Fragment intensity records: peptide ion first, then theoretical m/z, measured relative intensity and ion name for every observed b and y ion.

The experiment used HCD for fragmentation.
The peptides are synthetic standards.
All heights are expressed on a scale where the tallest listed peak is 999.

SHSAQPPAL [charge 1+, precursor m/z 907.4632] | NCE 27
203.1390,8 = y2
225.0982,105 = b2
300.1918,74 = y3
312.1302,48 = b3
383.1674,67 = b4
397.2445,999 = y4
511.2259,556 = b5
525.3031,23 = y5
608.2787,74 = b6
776.3686,38 = b8

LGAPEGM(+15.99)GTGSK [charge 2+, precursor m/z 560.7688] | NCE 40
147.1128,138 = y1
171.1128,869 = b2
234.1448,43 = y2
242.1499,118 = b3
291.1663,83 = y3
392.2140,65 = y4
440.1975,999 = y9 2+
449.2354,160 = y5
475.7160,28 = y10 2+
596.2708,24 = y6
653.2923,382 = y7
782.3349,260 = y8
879.3876,314 = y9
1007.4462,73 = y11

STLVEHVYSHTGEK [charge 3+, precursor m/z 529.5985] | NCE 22
147.1128,3 = y1
189.0870,161 = b2
302.1711,24 = b3
333.1768,4 = y3
401.2395,12 = b4
411.1931,12 = y7 2+
434.2245,5 = y4
460.7273,7 = y8 2+
593.7780,150 = y10 2+
643.3122,406 = y11 2+
658.3155,19 = y6
699.8542,999 = y12 2+
720.8413,25 = b13 2+
750.3781,62 = y13 2+
766.4094,4 = b7
821.3788,32 = y7
920.4472,6 = y8

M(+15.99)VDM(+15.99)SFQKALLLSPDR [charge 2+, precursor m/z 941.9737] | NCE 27
175.1190,489 = y1
362.1380,301 = b3
387.1987,483 = y3
474.2307,999 = y4
587.3148,475 = y5
700.3988,360 = y6
761.4083,946 = y13 2+
813.4828,568 = y7
818.9218,768 = y14 2+
884.5200,845 = y8
1012.6149,410 = y9
1140.6736,327 = y10
1183.5486,476 = b10
1296.6327,241 = b11
1708.8285,268 = b15

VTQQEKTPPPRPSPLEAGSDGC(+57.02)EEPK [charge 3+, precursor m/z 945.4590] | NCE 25
244.1656,464 = y2
373.2082,25 = y3
457.2405,64 = b4
586.2831,131 = b5
631.8462,47 = b11 2+
714.3781,81 = b6
719.3029,150 = y6
815.4258,414 = b7
893.4783,65 = b16 2+
913.4229,53 = y17 2+
961.9493,97 = y18 2+
1010.4756,999 = y19 2+
1049.4204,36 = y10
1058.5371,175 = b20 2+
1060.9995,378 = y20 2+
1125.0470,199 = y21 2+
1189.5682,77 = y22 2+
1231.5845,37 = b23 2+
1253.5975,78 = y23 2+
1296.1057,307 = b24 2+

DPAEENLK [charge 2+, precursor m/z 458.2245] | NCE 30
147.1128,276 = y1
213.0870,338 = b2
260.1969,82 = y2
284.1241,204 = b3
352.1847,31 = y6 2+
374.2398,108 = y3
400.7111,999 = y7 2+
413.1667,42 = b4
503.2824,252 = y4
632.3250,551 = y5
703.3621,899 = y6
800.4149,44 = y7

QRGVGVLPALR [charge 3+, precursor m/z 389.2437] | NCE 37
175.1190,349 = y1
228.6501,184 = y4 2+
249.6428,10 = b5 2+
285.1670,66 = b2
288.2030,86 = y2
359.2401,274 = y3
441.2568,29 = b4
456.2929,999 = y4
498.2783,491 = b5
597.3467,385 = b6
710.4308,16 = b7

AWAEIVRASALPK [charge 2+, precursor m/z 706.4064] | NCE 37
147.1128,219 = y1
244.1656,999 = y2
258.1237,278 = b2
329.1608,73 = b3
357.2496,29 = y3
458.2034,66 = b4
577.8482,18 = y11 2+
670.8879,20 = y12 2+
742.4570,22 = y7
826.4570,31 = b7
841.5254,59 = y8
954.6095,80 = y9
984.5261,60 = b9
1055.5632,362 = b10
1083.6521,127 = y10
1154.6892,313 = y11
1168.6473,475 = b11

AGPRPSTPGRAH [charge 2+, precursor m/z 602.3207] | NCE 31
156.0768,324 = y1
227.1139,192 = y2
382.2197,549 = b4
383.2150,77 = y3
489.2674,999 = b10 2+
489.7650,504 = y9 2+
524.7859,514 = b11 2+
537.2892,261 = y5
538.2914,92 = y10 2+
667.3522,257 = b7
822.4217,934 = y8

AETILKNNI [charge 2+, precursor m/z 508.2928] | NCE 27
132.1019,130 = y1
201.0870,879 = b2
246.1448,45 = y2
302.1347,387 = b3
357.7291,21 = y6 2+
360.1878,98 = y3
408.2529,43 = y7 2+
415.2187,91 = b4
442.7455,47 = b8 2+
472.7742,11 = y8 2+
488.2827,416 = y4
528.3028,41 = b5
601.3668,999 = y5
656.3978,31 = b6
714.4509,312 = y6
770.4407,83 = b7
815.4985,703 = y7
884.4836,160 = b8

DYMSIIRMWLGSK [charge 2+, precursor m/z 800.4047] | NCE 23
147.1128,124 = y1
234.1448,256 = y2
279.0975,282 = b2
291.1663,491 = y3
404.2504,255 = y4
410.1380,72 = b3
595.8394,229 = y10 2+
661.3596,335 = y11 2+
721.3702,90 = y6
742.8912,999 = y12 2+
877.4713,104 = y7
990.5554,282 = y8
1103.6394,108 = y9
1190.6714,380 = y10
1196.5591,231 = b9
1309.6432,341 = b10

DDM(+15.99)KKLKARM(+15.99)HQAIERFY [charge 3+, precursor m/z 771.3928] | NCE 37
182.0812,597 = y1
231.0612,740 = b2
329.1496,194 = y2
378.0966,500 = b3
485.2507,639 = y3
532.2696,217 = y8 2+
614.2933,260 = y4
719.3564,261 = y11 2+
727.3774,542 = y5
783.4039,791 = y12 2+
798.4145,999 = y6
839.9459,953 = y13 2+
903.9934,709 = y14 2+
926.4730,615 = y7
968.0409,268 = y15 2+
1063.5320,614 = y8

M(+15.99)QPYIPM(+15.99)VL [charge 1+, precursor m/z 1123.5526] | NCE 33
276.1013,992 = b2
373.1540,159 = b3
378.2057,50 = y3
475.2585,999 = y4
536.2173,558 = b4
588.3425,56 = y5
649.3014,182 = b5
848.4586,54 = y7